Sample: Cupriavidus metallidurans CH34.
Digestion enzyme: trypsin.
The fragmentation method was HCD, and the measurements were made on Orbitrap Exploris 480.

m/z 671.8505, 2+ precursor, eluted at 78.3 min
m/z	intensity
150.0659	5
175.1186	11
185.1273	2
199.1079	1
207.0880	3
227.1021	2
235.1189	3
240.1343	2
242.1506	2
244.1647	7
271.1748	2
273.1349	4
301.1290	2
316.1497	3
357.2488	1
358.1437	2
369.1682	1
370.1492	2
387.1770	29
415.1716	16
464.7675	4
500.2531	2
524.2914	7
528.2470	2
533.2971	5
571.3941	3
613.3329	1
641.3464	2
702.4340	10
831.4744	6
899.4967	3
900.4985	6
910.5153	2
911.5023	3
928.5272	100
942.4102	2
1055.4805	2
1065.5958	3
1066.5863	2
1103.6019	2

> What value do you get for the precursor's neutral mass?
Multiplying (m/z − 1.00728) by 2 gives a neutral mass of 1341.686 Da.

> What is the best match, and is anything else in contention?
GGYHPEMGLLLR (near certain, 99%)

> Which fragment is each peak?
175.1186 y1, 199.1079 internal PE-CO, 227.1021 internal PE, 235.1189 internal HP, 271.1748 y2-NH3, 273.1349 internal YH-CO, 301.1290 internal YH, 358.1437 internal PEM, 387.1770 a4, 415.1716 b4, 464.7675 y8²⁺, 524.2914 y9-H2O²⁺, 528.2470 b10²⁺, 533.2971 y9²⁺, 571.3941 y5, 702.4340 y6, 831.4744 y7, 910.5153 y8-H2O, 911.5023 y8-NH3, 928.5272 y8, 942.4102 b9, 1065.5958 y9